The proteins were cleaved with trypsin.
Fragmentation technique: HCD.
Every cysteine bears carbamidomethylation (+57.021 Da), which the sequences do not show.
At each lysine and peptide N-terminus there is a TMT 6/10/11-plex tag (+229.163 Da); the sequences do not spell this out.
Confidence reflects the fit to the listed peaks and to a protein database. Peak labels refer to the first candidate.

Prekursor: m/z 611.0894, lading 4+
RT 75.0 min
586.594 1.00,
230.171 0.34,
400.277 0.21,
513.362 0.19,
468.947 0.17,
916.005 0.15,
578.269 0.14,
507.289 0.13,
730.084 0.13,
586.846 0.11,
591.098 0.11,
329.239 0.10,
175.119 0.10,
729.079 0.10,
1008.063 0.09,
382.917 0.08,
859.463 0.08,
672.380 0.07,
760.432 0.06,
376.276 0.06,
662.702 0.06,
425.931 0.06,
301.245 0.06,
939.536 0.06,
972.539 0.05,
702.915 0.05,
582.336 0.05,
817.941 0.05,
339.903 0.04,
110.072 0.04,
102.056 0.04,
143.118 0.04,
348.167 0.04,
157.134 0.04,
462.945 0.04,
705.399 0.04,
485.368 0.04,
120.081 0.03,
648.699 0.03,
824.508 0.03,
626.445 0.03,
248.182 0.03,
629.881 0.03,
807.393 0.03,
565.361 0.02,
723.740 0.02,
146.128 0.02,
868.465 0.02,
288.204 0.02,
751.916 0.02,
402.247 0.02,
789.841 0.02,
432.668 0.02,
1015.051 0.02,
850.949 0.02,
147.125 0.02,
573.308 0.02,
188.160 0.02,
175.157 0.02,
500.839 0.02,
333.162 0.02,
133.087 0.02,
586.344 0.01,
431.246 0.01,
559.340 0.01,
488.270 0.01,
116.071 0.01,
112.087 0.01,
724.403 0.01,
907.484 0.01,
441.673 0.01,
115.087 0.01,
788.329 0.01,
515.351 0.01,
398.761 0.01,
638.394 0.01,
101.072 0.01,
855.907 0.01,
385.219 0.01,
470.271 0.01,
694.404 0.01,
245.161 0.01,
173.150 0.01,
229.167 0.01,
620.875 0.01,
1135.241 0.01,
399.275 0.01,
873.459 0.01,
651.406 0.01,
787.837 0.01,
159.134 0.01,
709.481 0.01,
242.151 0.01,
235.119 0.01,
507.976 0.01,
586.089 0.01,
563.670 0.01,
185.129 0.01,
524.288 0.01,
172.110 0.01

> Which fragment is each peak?
y1 +K at 376.28 | y4(3+) +QKR at 339.90 | y5(3+) +E at 382.92 | y6(2+) +E at 638.39 | y6(3+) at 425.93 | y7(2+) +E at 702.92 | y7(3+) at 468.95 | y8(2+) +D at 760.43 | y8(3+) at 507.29 | y9(2+) +D at 817.94 | b1 +V at 329.24 | b2 +A at 400.28 | b3 +I at 513.36 | b4 +L at 626.45 | y2-17 at 515.35 | y4-17(2+) at 500.84 | y5-17(2+) at 565.36 | y6-17(2+) at 629.88 | y7-17(2+) at 694.40 | y8-17(2+) at 751.92 | y10-98(2+) at 859.46 | y11-98(2+) at 916.01 | y12-98(2+) at 972.54 | y13-98(2+) at 1008.06 | b5-98 at 709.48 | b6-98 at 824.51 | b7-98 at 939.54 | a1 at 301.25 | a3 at 485.37 | precursor-98(4+) at 586.59 | int. AI-28 at 157.13 | int. AI at 185.13 | immonium Q at 101.07 | immonium E at 102.06 | immonium R-17 at 112.09 | intact tag at 230.17 | precursor-98(4+)+i at 586.85

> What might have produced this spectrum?
VAILT[Phospho]DDEEEQKRK (confident)

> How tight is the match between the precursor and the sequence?
The calculated m/z is 611.0869, so the error is +4.2 ppm.

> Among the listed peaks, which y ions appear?
y1, y4, y5, y6, y7, y8 and y9.

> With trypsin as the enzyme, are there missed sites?
The sequence shows 2: after K12 and R13.